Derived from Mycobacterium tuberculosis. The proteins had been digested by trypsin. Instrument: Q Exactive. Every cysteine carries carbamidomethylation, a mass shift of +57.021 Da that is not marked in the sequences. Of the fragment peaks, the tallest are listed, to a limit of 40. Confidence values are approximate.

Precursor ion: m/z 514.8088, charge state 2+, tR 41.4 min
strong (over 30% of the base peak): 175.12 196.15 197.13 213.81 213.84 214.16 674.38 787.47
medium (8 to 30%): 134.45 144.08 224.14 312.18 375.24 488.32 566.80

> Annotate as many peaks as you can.
175.12 [y1]; 214.16 [a2]; 224.14 [b2-H2O]; 375.24 [y3]; 488.32 [y4]; 674.38 [y6]; 787.47 [y7]

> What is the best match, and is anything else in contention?
QLIGEIISR
ID confidence: 0.99

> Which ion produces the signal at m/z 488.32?
m/z 488.32 is y4: the last 4 residues (IISR), charge 1+.

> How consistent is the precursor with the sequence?
Calculation gives m/z 514.8086, hence an error of +0.4 ppm.

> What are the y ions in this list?
y1, y3, y4, y6 and y7.